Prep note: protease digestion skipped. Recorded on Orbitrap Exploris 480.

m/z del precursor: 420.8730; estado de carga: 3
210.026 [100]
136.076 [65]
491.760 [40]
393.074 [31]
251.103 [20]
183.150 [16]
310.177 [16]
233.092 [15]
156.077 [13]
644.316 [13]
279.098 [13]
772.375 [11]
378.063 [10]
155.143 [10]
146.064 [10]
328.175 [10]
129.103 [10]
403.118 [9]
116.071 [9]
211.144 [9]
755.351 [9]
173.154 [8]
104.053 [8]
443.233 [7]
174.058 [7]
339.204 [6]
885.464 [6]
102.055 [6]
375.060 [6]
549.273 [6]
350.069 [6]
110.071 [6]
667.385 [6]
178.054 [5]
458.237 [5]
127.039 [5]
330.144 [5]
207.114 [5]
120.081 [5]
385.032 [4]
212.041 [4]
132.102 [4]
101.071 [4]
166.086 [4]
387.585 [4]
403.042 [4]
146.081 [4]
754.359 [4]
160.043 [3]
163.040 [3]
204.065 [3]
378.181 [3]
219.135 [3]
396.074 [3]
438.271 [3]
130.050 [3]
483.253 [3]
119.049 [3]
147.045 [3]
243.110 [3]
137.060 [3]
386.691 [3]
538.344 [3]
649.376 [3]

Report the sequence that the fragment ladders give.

The precursor m/z of 420.8730 at charge 3+ translates to a neutral mass of 1259.597 Da.

The y series is read from the C-terminus and starts from water plus a proton (19.018):
y1 156.077: +137.059 = H
y2 243.110: +87.033 = S
y3 330.144: +87.034 = S
y4 458.237: +128.093 = K
y5 644.316: +186.079 = W
y6 772.375: +128.059 = Q
y7 885.464: +113.089 = L/I
How far from the last y ion to MH+? 375.14 = a gap, not read here

That gives [375.14 Da]LQWKSSH; these steps do not settle the rest. I and L are not distinguished.

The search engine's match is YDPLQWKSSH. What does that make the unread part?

The gap of 375.14 is YDP, calculated 375.143.
Total: 1259.593 Da calculated, 1259.597 Da from the precursor.

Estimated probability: 99%
Peaks accounted for:
136.08,immonium Y
491.76,y8(2+)
251.10,a2
156.08,y1
644.32,y5
279.10,b2
772.38,y6
328.18,y8(3+)
755.35,y6-NH3
443.23,y7(2+)
339.20,PLQ internal
885.46,y7
549.27,y9(2+)
110.07,immonium H
458.24,y4
330.14,y3
101.07,immonium Q
754.36,y6-H2O
378.18,y6-NH3(2+)
243.11,y2
386.69,y6(2+)